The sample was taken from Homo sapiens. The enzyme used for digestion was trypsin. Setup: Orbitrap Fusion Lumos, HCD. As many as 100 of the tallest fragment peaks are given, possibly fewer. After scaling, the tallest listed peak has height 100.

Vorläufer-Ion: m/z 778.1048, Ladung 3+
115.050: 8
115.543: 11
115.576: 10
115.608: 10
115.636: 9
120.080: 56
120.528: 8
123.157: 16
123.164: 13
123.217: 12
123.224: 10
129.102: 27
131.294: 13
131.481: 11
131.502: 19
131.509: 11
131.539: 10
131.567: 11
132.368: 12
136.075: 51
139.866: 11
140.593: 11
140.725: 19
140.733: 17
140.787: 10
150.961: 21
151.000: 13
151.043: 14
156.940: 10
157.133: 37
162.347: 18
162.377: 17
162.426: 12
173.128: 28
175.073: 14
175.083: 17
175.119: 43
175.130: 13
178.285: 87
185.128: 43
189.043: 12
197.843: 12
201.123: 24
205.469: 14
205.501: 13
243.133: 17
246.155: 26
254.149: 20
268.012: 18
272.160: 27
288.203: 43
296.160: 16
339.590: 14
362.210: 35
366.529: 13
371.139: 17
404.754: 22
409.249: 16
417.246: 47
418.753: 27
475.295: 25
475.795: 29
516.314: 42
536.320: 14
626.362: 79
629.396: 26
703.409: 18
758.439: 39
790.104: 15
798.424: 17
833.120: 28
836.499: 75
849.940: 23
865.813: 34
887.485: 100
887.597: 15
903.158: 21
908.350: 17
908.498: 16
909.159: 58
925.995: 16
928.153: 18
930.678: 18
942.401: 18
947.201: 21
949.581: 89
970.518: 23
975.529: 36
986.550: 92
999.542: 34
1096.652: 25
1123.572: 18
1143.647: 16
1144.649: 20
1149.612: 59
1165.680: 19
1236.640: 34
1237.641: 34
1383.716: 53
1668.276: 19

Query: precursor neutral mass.
2331.293 Da. Working: subtract the proton mass 1.00728 from the m/z, then multiply by 3.

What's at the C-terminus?
The residue is arginine (R).

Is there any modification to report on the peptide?
Nope.

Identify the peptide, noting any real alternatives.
{"LREINPLLFSYVEELVEIR": "99%"}

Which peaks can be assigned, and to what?
y1 +R 175.119
y2 +I 288.203
y3 +E 417.246
y4 +V 516.314
y5 +L 629.396
y6 +E 758.439
y7 +E 887.485
y8 +V 986.550
y9 +Y 1149.612
y10 +S 1236.640
y11 +F 1383.716
b5 626.362
b6++ +P 362.210
b7 +L 836.499
b7++ 418.753
b8 +L 949.581
b8++ 475.295
b9 +F 1096.652
b10-H2O 1165.680
int(EI) 243.133
imm(F) 120.080
imm(Y) 136.075
b8++ isotope 475.795
y10 isotope 1237.641

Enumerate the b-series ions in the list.
b5, b6, b7, b8 and b9.

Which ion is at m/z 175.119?
Peak m/z 175.119 -> y1: the last residue (R), charge 1+.